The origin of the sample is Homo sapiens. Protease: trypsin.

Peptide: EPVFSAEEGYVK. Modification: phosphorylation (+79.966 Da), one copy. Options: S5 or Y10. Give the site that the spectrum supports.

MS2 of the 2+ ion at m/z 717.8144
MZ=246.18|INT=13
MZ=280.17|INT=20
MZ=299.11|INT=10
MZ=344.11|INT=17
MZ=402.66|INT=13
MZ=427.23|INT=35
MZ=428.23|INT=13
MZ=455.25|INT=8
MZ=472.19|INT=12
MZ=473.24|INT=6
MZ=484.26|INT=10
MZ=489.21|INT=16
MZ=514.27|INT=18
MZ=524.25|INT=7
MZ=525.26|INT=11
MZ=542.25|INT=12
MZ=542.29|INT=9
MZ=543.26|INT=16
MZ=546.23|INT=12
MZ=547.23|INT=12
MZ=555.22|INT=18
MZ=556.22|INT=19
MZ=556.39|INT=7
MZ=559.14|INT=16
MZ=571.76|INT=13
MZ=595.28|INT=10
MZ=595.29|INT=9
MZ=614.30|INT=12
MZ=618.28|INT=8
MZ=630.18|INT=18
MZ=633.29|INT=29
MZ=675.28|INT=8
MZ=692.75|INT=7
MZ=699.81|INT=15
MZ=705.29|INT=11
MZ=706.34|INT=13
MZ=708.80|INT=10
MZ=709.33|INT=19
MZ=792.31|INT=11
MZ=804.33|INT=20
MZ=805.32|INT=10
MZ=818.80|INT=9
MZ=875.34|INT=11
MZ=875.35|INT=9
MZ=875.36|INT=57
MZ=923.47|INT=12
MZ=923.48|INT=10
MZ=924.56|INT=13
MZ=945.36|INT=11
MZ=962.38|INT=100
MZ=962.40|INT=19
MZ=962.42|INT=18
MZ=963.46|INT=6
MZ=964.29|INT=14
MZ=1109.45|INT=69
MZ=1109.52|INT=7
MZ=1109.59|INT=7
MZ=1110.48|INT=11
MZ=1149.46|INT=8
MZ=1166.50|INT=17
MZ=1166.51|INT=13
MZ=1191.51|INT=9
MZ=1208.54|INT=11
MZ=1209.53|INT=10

The modification sits at Y10, so the peptide is EPVFSAEEGY(ph)VK. For y6++ at 402.66, y3 at 489.21 and y6 at 804.33, Y10 gives a match and placement on S5 gives none.

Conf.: 99%
Fragment annotation: 246.18 y2; 489.21 y3; 546.23 y4; 675.28 y5; 804.33 y6; 402.66 y6++; 875.35 y7; 962.38 y8; 1109.45 y9; 555.22 y9++; 1208.54 y10; 473.24 b4; 472.19 y3-NH3; 945.36 y8-NH3; 1191.51 y10-NH3; 542.25 b5-H2O; 708.80 precursor-H2O++; 559.14 int(EEGY(ph))